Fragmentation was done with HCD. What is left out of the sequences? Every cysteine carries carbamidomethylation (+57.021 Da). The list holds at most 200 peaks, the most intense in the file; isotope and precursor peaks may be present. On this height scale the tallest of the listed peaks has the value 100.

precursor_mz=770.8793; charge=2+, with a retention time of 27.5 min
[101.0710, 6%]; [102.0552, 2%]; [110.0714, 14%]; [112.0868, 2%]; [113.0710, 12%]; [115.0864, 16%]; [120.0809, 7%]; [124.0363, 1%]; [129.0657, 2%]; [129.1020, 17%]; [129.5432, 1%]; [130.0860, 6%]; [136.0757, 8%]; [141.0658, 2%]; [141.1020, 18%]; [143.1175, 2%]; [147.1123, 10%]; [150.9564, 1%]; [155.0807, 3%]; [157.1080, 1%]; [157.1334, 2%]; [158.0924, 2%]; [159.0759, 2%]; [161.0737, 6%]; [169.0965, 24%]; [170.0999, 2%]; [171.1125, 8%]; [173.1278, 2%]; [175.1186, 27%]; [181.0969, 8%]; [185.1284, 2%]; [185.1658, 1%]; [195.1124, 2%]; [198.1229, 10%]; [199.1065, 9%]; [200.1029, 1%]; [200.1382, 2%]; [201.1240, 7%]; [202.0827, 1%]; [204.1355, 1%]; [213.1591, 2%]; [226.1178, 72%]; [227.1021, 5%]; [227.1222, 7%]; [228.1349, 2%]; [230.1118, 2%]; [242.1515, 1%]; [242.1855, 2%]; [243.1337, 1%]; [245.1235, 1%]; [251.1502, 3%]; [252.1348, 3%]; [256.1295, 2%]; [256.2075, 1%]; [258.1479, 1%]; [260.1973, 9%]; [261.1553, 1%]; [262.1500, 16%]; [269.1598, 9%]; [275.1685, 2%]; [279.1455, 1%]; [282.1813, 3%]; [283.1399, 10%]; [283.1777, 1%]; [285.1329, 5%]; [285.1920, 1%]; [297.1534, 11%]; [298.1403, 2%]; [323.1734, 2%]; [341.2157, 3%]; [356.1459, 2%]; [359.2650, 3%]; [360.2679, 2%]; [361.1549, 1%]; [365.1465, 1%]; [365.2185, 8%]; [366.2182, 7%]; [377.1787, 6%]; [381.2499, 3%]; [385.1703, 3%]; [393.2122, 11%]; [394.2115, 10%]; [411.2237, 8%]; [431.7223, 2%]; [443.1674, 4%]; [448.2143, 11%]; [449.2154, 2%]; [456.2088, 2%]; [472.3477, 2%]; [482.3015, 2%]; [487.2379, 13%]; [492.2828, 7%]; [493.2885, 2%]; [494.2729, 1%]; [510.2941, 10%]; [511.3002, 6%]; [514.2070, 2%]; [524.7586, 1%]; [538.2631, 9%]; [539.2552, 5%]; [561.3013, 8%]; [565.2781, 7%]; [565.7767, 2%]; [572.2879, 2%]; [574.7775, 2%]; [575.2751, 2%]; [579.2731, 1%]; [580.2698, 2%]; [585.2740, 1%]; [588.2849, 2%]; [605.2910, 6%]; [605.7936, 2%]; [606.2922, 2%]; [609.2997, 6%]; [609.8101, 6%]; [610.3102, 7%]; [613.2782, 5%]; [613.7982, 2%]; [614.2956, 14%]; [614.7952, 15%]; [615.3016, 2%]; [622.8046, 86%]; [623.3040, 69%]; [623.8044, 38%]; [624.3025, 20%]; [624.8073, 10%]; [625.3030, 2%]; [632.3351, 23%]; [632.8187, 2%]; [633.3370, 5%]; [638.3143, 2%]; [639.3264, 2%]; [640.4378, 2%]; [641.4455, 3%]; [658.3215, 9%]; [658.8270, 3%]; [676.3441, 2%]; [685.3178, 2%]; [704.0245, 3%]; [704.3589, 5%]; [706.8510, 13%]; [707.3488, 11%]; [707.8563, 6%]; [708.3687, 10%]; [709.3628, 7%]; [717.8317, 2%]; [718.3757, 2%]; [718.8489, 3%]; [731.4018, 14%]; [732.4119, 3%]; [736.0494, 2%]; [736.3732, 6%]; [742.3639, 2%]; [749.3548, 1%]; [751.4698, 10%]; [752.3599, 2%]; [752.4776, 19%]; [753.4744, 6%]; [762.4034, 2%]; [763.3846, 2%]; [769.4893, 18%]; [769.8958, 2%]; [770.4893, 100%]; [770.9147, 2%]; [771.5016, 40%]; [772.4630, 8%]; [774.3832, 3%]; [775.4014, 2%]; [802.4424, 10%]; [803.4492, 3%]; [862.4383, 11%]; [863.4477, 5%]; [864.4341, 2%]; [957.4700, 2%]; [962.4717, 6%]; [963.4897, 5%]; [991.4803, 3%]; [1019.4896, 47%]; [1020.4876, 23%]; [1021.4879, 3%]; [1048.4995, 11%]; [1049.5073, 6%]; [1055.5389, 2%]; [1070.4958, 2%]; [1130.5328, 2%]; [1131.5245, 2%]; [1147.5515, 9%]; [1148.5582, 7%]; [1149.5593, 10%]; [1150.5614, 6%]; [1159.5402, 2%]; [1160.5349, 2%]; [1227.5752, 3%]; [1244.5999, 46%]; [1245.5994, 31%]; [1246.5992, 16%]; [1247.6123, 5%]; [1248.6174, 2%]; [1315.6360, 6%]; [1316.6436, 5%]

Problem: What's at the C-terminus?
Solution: R (arginine).

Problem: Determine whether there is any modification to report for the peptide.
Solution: No modifications to list.

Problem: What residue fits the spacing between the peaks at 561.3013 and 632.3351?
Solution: It works out to 71.0338, which fits alanine (A) (residue mass 71.0371).

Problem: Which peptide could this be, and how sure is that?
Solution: GAPAPQGCAVALASDR [almost certain]

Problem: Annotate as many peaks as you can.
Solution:
mz,ion
175.12,y1
377.18,y3
448.21,y4
561.30,y5
632.34,y6
731.40,y7
802.44,y8
962.47,y9
1019.49,y10
1147.55,y11
1244.60,y12
622.80,y12++
1315.64,y13
658.32,y13++
706.85,y14++
742.36,y15++
129.07,b2
226.12,b3
297.15,b4
157.11,y1-H2O
158.09,y1-NH3
393.21,y8-NH3++
1130.53,y11-NH3
565.28,y11-H2O++
1227.58,y12-NH3
613.80,y12-H2O++
614.30,y12-NH3++
279.15,b4-H2O
101.07,a2
198.12,a3
269.16,a4
141.07,int(AS-H2O)
141.10,int(AP-CO)
143.12,int(AV-CO)
157.13,int(AL-CO)
159.08,int(AS)
169.10,int(AP)
171.11,int(AV)
185.13,int(AL)
242.15,int(AVA)
283.14,int(PQG)
443.17,int(PQGC)
514.21,int(PQGCA)
613.28,int(PQGCAV)
112.09,Imm-R-NH3
170.10,int(AP) M+1
227.12,b3 M+1
449.22,y4 M+1
565.78,y11-H2O++ M+1
614.80,y12-NH3++ M+1
615.30,y12-NH3++ M+2
623.30,y12++ M+1
623.80,y12++ M+2
624.30,y12++ M+3
633.34,y6 M+1
658.83,y13++ M+1
707.35,y14++ M+1
707.86,y14++ M+2
732.41,y7 M+1
803.45,y8 M+1
1020.49,y10 M+1
1021.49,y10 M+2
1148.56,y11 M+1
1245.60,y12 M+1
1246.60,y12 M+2
1247.61,y12 M+3
1316.64,y13 M+1

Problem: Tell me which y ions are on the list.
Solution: y1, y3, y4, y5, y6, y7, y8, y9, y10, y11, y12, y13, y14 and y15.

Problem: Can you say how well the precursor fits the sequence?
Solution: Against the calculated m/z of 770.8805, the error is -1.5 ppm.

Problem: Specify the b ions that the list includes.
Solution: b2, b3 and b4.

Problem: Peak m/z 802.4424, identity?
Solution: m/z: 802.4424 | Ion: y8 | Description: the last 8 residues (AVALASDR), charge 1+